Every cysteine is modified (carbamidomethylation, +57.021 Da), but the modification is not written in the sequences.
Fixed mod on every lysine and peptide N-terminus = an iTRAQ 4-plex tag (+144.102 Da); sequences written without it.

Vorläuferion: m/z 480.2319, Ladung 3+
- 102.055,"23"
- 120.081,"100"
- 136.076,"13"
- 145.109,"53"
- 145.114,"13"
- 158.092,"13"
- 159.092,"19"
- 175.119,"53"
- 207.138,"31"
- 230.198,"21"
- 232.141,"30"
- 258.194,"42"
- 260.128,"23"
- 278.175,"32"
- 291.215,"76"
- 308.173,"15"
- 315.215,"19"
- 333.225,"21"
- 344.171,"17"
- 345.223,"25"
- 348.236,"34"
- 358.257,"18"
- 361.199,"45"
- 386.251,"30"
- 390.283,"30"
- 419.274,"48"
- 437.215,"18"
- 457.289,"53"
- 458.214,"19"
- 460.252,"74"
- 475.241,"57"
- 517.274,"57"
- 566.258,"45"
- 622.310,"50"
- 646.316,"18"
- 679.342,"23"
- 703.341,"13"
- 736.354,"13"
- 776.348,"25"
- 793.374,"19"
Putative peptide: SLDGEGNFNWR - very strong, 99%
Mods: only the fixed ones; Matched intensity: 54%; Bonds covered: 10 of 10; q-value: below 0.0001; Protein's organism: Mus musculus; Stretches of unproven order: none
Labelled peaks:
- 102.055,"23" <imm E>
- 120.081,"100" <imm F>
- 136.076,"13" <?>
- 145.109,"53" <intact tag>
- 145.114,"13" <?>
- 158.092,"13" <y1-NH3>
- 159.092,"19" <imm W>
- 175.119,"53" <y1>
- 207.138,"31" <?>
- 230.198,"21" <?>
- 232.141,"30" <b1>
- 258.194,"42" <?>
- 260.128,"23" <?>
- 278.175,"32" <?>
- 291.215,"76" <?>
- 308.173,"15" <?>
- 315.215,"19" <?>
- 333.225,"21" <?>
- 344.171,"17" <y2-NH3>
- 345.223,"25" <b2>
- 348.236,"34" <?>
- 358.257,"18" <?>
- 361.199,"45" <y2>
- 386.251,"30" <?>
- 390.283,"30" <?>
- 419.274,"48" <?>
- 437.215,"18" <?>
- 457.289,"53" <?>
- 458.214,"19" <y3-NH3>
- 460.252,"74" <b3>
- 475.241,"57" <y3>
- 517.274,"57" <b4>
- 566.258,"45" <?>
- 622.310,"50" <y4>
- 646.316,"18" <b5>
- 679.342,"23" <?>
- 703.341,"13" <b6>
- 736.354,"13" <y5>
- 776.348,"25" <y6-NH3>
- 793.374,"19" <y6>

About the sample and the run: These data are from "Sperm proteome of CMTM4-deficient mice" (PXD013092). This sample is of Mus musculus origin. Sample details: material: sperm; itraq mix: Cmtm4 knockout and wild type. The proteins had been digested by trypsin. Which instrument? Q Exactive.